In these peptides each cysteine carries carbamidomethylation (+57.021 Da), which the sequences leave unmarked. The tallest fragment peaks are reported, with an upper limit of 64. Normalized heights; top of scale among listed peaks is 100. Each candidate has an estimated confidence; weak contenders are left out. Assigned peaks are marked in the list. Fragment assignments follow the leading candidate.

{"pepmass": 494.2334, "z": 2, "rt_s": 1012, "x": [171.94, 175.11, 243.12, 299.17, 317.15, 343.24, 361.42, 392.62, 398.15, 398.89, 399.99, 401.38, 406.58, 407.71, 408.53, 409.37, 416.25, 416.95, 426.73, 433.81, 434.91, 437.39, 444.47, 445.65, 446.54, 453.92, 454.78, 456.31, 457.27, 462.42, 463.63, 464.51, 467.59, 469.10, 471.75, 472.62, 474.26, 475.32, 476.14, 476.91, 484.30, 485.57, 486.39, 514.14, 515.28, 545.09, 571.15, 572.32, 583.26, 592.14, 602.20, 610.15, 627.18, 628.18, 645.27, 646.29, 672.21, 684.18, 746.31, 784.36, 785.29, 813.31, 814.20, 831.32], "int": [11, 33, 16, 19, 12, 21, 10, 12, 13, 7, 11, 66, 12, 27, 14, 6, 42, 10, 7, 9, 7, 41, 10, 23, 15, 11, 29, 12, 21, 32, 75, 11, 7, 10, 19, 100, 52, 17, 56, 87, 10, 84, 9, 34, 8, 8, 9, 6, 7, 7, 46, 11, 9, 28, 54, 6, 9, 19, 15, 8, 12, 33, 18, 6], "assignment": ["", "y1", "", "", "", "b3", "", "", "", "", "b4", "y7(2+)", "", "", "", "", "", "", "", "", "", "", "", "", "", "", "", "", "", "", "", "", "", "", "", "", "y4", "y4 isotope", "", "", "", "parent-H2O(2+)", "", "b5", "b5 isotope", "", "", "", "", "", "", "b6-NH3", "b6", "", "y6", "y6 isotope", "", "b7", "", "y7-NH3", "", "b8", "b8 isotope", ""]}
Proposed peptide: GERGNP(+15.99)GER
Probability: 90%
Calculated monoisotopic mass: 986.4530 Da
Mass error: -0.7 ppm
Matched intensity: 33%
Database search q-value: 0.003
From protein: Collagen alpha-2(V) chain (Col5a2, Q3U962)
Measured neutral mass: 986.452 Da
Residues the ladder does not order: G1-E2

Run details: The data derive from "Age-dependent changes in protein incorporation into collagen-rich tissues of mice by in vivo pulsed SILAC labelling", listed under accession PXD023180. Origin (species): Mus musculus. Conditions of this sample: treatment: pulsed SILAC heavy lysine diet. Enzymatic digestion was performed using trypsin. The data were collected using CID fragmentation. Fragment masses are of low resolution, good to about 0.5 m/z.